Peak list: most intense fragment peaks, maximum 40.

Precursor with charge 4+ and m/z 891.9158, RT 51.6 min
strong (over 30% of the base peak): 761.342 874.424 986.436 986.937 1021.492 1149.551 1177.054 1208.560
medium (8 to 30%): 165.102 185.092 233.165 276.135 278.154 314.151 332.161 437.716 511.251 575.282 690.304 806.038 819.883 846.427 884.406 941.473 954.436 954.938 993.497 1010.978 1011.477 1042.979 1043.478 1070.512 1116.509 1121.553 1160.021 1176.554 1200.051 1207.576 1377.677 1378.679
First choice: FRC(cam)PEALFQPSFLGM(ox)ESC(pam)GIHETTFNSIMK (0.70)
Identified fragments:
y2 278.154
y8 941.473
y9 1070.512
y10 1207.576
y12 1377.677
y14²⁺ 819.883
y15²⁺ 884.406
y17²⁺ 986.436
y18²⁺ 1042.979
y19²⁺ 1116.509
y20²⁺ 1160.021
y21²⁺ 1208.560
y21³⁺ 806.038
b5 690.304
b6 761.342
b7 874.424
b7²⁺ 437.716
b8 1021.492
b8²⁺ 511.251
b9 1149.551
b9²⁺ 575.282
y17-CH4SO²⁺ 954.436
y18-CH4SO²⁺ 1010.978
y21-CH4SO²⁺ 1176.554
y21-NH3²⁺ 1200.051
b16-H2O²⁺ 954.938
a7 846.427
a8 993.497
a9 1121.553
int. PS 185.092
int. FQ 276.135
int. PSF-H2O 314.151
int. PSF 332.161
y17²⁺+i 986.937
y18-CH4SO²⁺+i 1011.477
y18²⁺+i 1043.478
y21-CH4SO²⁺+i 1177.054
y12+i 1378.679

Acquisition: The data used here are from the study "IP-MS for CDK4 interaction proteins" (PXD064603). The specimen is from Homo sapiens. Experimental condition: strain: HEK-293T; material: cells; genotype: Flag empty vector; treatment: anti-Flag immunoprecipitation; time: 48 h after transfection; extract: Flag M2-agarose pull-down, SDS-PAGE. Digest: trypsin. Mass spectrometer Orbitrap Fusion Lumos, fragmentation HCD.